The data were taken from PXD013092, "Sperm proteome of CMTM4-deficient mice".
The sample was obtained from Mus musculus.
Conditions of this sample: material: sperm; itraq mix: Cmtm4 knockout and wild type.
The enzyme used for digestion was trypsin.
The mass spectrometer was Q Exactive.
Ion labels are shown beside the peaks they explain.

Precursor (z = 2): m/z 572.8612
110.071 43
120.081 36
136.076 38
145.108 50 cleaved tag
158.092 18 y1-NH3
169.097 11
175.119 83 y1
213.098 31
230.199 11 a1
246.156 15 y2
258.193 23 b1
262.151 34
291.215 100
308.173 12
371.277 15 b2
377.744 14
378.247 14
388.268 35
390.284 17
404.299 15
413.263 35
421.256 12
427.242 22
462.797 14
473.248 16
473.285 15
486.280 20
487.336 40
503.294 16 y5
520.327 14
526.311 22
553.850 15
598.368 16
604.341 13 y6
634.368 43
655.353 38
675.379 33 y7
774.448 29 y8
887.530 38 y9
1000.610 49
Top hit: (itraq4)-LLVATSVAAR - confident
Modifications: an iTRAQ 4-plex tag on the N-terminus
Molecular formula: C48[13C]3H93N14[15N]O14
Error: -1.7 ppm
Intensity explained: 31%
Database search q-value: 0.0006
Taxon: Mus musculus
Order not shown by the fragments: S6-A8